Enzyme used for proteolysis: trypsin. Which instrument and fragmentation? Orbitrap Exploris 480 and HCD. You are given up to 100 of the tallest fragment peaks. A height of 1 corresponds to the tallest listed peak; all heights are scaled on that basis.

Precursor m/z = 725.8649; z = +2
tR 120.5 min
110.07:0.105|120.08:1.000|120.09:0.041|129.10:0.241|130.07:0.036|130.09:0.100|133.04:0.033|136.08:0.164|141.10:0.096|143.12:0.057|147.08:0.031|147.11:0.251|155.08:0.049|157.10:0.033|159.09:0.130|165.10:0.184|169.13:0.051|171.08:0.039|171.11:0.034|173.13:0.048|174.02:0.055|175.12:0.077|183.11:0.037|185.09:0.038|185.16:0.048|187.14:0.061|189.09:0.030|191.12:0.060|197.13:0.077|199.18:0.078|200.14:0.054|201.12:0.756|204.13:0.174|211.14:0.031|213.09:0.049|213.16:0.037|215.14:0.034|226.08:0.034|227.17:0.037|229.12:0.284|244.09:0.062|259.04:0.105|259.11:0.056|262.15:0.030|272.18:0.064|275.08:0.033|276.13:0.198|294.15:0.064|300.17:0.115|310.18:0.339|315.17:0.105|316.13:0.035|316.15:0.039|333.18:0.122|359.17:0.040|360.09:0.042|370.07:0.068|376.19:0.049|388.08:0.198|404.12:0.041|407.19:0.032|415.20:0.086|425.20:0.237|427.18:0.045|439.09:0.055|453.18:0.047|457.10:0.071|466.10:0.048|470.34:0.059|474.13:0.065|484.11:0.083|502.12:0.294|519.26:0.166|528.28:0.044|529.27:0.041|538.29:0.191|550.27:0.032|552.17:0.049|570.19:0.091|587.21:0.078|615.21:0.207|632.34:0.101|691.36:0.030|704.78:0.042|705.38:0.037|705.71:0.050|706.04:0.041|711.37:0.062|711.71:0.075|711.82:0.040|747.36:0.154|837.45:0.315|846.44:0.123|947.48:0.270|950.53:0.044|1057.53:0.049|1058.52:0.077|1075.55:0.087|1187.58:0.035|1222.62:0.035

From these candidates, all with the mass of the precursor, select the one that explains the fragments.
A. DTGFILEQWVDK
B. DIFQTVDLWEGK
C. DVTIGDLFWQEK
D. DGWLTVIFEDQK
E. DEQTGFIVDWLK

Option B. Counting the matched b and y ions gives 1 for A, 12 for B, 2 for C, 1 for D and 1 for E.

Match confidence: near certain
Peaks accounted for: {"Imm-F": 120.08, "a2": 201.12, "b2": 229.12, "y8": 947.48, "y1": 147.11, "y1-H2O": 129.10, "int(FQ)": 276.13, "y2": 204.13, "y4": 519.26, "y6": 747.36, "Imm-W": 159.09, "y7": 846.44, "y3": 333.18, "int(LW)": 300.17, "y3-H2O": 315.17, "y5": 632.34, "y1-NH3": 130.09, "y9": 1075.55, "int(DLW)": 415.20, "y9-NH3": 1058.52, "int(LW-CO)": 272.18, "b3": 376.19, "y9-H2O": 1057.53, "y9-H2O++": 529.27, "y3-NH3": 316.15, "int(WE)": 316.13, "y10": 1222.62}